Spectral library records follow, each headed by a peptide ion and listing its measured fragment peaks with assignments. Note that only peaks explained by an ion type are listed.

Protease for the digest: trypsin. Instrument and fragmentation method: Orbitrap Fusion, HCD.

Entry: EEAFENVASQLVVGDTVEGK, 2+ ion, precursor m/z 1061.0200
204.134  0.413 y2
259.092  0.313 b2
312.118  0.286 b3-H2O
330.129  0.277 b3
333.176  0.514 y3
459.186  0.281 b4-H2O
533.289  0.354 y5
705.341  0.838 y7
804.409  1.000 y8
903.474  0.367 y9
1200.544  0.322 b11-H2O
1214.613  0.306 y12-NH3
1231.651  0.667 y12
1302.686  0.992 y13
1515.803  0.279 y15
1516.809  0.346 y15 iso1
Match confidence: 0.99